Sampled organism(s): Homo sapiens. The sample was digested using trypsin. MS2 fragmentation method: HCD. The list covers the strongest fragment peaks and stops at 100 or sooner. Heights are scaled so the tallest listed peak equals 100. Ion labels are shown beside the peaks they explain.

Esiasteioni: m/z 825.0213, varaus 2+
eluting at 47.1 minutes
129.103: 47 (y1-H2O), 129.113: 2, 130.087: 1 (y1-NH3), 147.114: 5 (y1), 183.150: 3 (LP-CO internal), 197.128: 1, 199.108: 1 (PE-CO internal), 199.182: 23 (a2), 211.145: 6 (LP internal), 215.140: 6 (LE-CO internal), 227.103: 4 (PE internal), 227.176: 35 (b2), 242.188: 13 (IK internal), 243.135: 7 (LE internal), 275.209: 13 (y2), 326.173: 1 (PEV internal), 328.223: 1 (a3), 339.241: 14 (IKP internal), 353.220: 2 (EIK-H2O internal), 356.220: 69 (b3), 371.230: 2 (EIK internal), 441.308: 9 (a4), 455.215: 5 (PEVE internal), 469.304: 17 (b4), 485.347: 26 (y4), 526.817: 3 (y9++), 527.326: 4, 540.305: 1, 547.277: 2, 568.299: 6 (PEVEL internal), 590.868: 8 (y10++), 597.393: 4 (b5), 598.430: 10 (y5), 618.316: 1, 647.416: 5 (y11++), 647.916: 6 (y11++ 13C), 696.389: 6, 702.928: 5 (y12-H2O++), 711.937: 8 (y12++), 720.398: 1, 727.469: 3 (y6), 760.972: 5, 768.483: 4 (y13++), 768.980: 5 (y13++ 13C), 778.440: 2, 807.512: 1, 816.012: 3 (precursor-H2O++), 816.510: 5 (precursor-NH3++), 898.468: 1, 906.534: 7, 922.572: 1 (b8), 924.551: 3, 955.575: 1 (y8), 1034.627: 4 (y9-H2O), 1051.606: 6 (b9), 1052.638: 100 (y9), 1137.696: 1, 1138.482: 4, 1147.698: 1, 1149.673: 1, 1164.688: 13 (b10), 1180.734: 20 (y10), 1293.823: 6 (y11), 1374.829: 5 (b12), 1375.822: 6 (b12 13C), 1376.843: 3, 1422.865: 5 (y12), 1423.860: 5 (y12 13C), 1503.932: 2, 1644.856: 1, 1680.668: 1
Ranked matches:
  LLEIKPEVELPLKK: 99%
Mods: none
Elemental formula: C78H137N17O21
Share of listed intensity explained: 91%
Species: Homo sapiens
Precursor neutral mass: 1648.028 Da
Residues the ladder does not order: E7-V8, P11-L12